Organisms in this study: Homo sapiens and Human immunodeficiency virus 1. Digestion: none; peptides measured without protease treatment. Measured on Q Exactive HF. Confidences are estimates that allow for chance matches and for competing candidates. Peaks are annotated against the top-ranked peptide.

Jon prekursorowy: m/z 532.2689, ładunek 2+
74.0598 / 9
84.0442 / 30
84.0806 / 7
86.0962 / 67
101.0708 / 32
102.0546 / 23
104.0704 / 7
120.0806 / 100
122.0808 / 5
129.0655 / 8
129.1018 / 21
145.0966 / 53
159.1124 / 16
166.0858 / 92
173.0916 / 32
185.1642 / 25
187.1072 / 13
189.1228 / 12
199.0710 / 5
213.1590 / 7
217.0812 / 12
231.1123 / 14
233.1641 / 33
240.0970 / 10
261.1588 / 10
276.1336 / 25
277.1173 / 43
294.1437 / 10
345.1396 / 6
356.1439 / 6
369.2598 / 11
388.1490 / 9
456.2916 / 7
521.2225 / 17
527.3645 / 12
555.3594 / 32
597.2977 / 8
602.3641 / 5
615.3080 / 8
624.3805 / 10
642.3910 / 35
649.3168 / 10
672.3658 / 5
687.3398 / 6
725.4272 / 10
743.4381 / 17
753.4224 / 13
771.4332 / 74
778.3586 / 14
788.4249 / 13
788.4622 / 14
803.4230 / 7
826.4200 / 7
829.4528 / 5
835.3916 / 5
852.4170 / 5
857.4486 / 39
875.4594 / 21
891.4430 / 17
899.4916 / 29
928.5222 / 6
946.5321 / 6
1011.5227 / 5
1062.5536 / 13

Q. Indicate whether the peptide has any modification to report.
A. No, nothing to report.

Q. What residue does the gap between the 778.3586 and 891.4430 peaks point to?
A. The separation is 113.0844, consistent with leucine or isoleucine (L/I) at residue mass 113.0841.

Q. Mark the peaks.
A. 166.0858 y1 +F | 521.2225 y4 +PEE | 649.3168 y5 +K | 778.3586 y6 +E | 891.4430 y7 +I | 173.0916 b2 +TA | 277.1173 y2-H2O | 74.0598 a1 | 145.0966 a2 | 356.1439 int. PEE | 84.0442 immonium E-H2O | 84.0806 immonium K-NH3 | 86.0962 immonium L/I | 102.0546 immonium E | 120.0806 immonium F

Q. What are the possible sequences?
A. TAIEKPEEF
P(correct): 0.99